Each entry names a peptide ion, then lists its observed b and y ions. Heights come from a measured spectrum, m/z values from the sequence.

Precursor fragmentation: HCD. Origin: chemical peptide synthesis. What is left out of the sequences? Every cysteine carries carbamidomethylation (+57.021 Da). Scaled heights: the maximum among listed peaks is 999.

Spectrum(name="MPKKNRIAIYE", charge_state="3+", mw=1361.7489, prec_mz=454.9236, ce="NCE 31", Mz=[148.060, 229.101, 311.124, 357.195, 378.221, 434.763, 470.281, 526.823, 567.835, 608.355, 616.362, 939.556, 1006.568, 1052.640], relInt=[842, 36, 263, 20, 23, 29, 460, 999, 29, 340, 160, 56, 31, 55], ion=["y(1)", "b(2)", "y(2)", "b(3)", "b(6)²⁺", "b(7)²⁺", "b(8)²⁺", "b(9)²⁺", "y(9)²⁺", "b(10)²⁺", "y(10)²⁺", "b(8)", "y(8)", "b(9)"])

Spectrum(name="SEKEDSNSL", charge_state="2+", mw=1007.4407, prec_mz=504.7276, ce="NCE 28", Mz=[132.102, 217.082, 219.134, 439.180, 676.278, 790.321, 792.373], relInt=[846, 737, 999, 358, 315, 741, 289], ion=["y(1)", "b(2)", "y(2)", "b(8)²⁺", "b(6)", "b(7)", "y(7)"])

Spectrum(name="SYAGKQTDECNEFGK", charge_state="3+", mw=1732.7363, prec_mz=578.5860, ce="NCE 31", Mz=[147.113, 204.134, 251.103, 351.203, 594.288, 678.298, 706.809, 742.328, 754.319, 883.361, 998.388, 1099.436, 1227.495], relInt=[202, 325, 519, 268, 190, 152, 438, 999, 253, 347, 188, 342, 252], ion=["y(1)", "y(2)", "b(2)", "y(3)", "y(5)", "y(11)²⁺", "y(12)²⁺", "y(13)²⁺", "y(6)", "y(7)", "y(8)", "y(9)", "y(10)"])

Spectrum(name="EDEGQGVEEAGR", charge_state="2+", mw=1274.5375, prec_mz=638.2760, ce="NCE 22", Mz=[175.119, 232.140, 245.077, 303.178, 374.119, 423.209, 431.141, 432.220, 451.720, 516.241, 559.199, 561.263, 573.755, 616.221, 660.331, 715.289, 717.353, 844.332, 845.411, 902.433, 973.375, 1031.475, 1044.412, 1101.433, 1146.502], relInt=[29, 193, 96, 190, 116, 60, 38, 243, 63, 150, 184, 833, 36, 33, 176, 107, 999, 32, 101, 245, 24, 72, 27, 8, 2], ion=["y(1)", "y(2)", "b(2)", "y(3)", "b(3)", "y(8)²⁺", "b(4)", "y(4)", "y(9)²⁺", "y(10)²⁺", "b(5)", "y(5)", "y(11)²⁺", "b(6)", "y(6)", "b(7)", "y(7)", "b(8)", "y(8)", "y(9)", "b(9)", "y(10)", "b(10)", "b(11)", "y(11)"])

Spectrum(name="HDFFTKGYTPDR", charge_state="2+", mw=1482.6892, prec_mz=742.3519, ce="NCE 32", Mz=[175.119, 253.093, 387.199, 400.162, 418.717, 469.241, 488.246, 542.775, 547.230, 616.309, 648.278, 651.310, 673.822, 708.331, 776.373, 833.394, 836.426, 937.474, 996.457, 1084.542, 1097.505, 1231.611, 1309.585, 1346.638], relInt=[368, 999, 142, 300, 24, 31, 87, 31, 144, 105, 48, 77, 185, 531, 63, 22, 268, 375, 35, 355, 33, 542, 45, 276], ion=["y(1)", "b(2)", "y(3)", "b(3)", "y(7)²⁺", "y(8)²⁺", "y(4)", "y(9)²⁺", "b(4)", "y(10)²⁺", "b(5)", "y(5)", "y(11)²⁺", "y(6)", "b(6)", "b(7)", "y(7)", "y(8)", "b(8)", "y(9)", "b(9)", "y(10)", "b(11)", "y(11)"])

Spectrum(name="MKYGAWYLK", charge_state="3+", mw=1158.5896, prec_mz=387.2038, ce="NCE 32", Mz=[147.113, 212.134, 260.143, 260.197, 423.260, 480.228, 514.782, 551.265, 609.340, 680.377, 737.398, 900.461], relInt=[999, 51, 46, 640, 614, 37, 46, 66, 197, 14, 157, 113], ion=["y(1)", "y(3)²⁺", "b(2)", "y(2)", "y(3)", "b(4)", "y(8)²⁺", "b(5)", "y(4)", "y(5)", "y(6)", "y(7)"])

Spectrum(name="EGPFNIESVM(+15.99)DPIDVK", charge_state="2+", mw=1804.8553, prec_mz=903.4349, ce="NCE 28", Mz=[147.113, 187.071, 246.181, 284.124, 361.208, 431.193, 474.292, 545.235, 571.345, 631.321, 658.320, 686.372, 787.362, 810.403, 833.407, 874.394, 932.476, 973.463, 1019.508, 1148.550, 1261.634, 1375.677], relInt=[334, 62, 513, 101, 355, 68, 38, 138, 999, 66, 168, 200, 86, 39, 199, 48, 79, 23, 269, 308, 91, 35], ion=["y(1)", "b(2)", "y(2)", "b(3)", "y(3)", "b(4)", "y(4)", "b(5)", "y(5)", "y(11)²⁺", "b(6)", "y(6)", "b(7)", "y(14)²⁺", "y(7)", "b(8)", "y(8)", "b(9)", "y(9)", "y(10)", "y(11)", "y(12)"])

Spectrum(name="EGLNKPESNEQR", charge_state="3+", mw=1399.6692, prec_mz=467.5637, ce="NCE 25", Mz=[175.119, 187.071, 216.614, 273.635, 300.155, 303.178, 317.151, 320.177, 381.672, 430.199, 432.220, 485.235, 494.246, 546.263, 551.268, 607.810, 633.295, 636.321, 639.346, 762.338, 768.389, 855.421, 859.390, 969.464, 987.485], relInt=[65, 54, 15, 66, 7, 321, 89, 2, 4, 399, 345, 128, 999, 338, 891, 200, 357, 213, 3, 64, 4, 2, 289, 3, 3], ion=["y(1)", "b(2)", "y(3)²⁺", "y(4)²⁺", "b(3)", "y(2)", "y(5)²⁺", "b(6)²⁺", "y(6)²⁺", "y(7)²⁺", "y(3)", "b(9)²⁺", "y(8)²⁺", "y(4)", "y(9)²⁺", "y(10)²⁺", "y(5)", "y(11)²⁺", "b(6)", "y(6)", "b(7)", "b(8)", "y(7)", "b(9)", "y(8)"])

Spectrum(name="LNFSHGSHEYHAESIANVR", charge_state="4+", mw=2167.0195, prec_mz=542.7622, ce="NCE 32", Mz=[175.119, 228.134, 274.187, 286.679, 375.203, 388.230, 437.195, 459.267, 475.901, 498.765, 503.888, 505.228, 523.918, 532.899, 569.605, 570.594, 572.352, 580.296, 586.760, 598.615, 644.818, 647.638, 655.289, 659.383, 685.652, 690.808, 713.347, 755.329, 756.863, 785.374, 788.426, 798.845, 853.903, 859.463, 897.419, 996.522, 1009.449, 1159.585, 1172.512, 1288.628], relInt=[148, 397, 55, 17, 27, 216, 60, 729, 23, 356, 41, 37, 60, 55, 661, 67, 208, 243, 20, 450, 92, 928, 109, 661, 999, 68, 116, 63, 113, 643, 545, 104, 247, 634, 224, 122, 30, 62, 30, 29], ion=["y(1)", "b(2)", "y(2)", "y(5)²⁺", "b(3)", "y(3)", "b(11)³⁺", "y(4)", "y(12)³⁺", "y(9)²⁺", "b(13)³⁺", "b(9)²⁺", "y(14)³⁺", "b(14)³⁺", "y(15)³⁺", "b(15)³⁺", "y(5)", "y(10)²⁺", "b(10)²⁺", "y(16)³⁺", "y(11)²⁺", "y(17)³⁺", "b(11)²⁺", "y(6)", "y(18)³⁺", "b(12)²⁺", "y(12)²⁺", "b(13)²⁺", "y(13)²⁺", "y(14)²⁺", "y(7)", "b(14)²⁺", "y(15)²⁺", "y(8)", "y(16)²⁺", "y(9)", "b(9)", "y(10)", "b(10)", "y(11)"])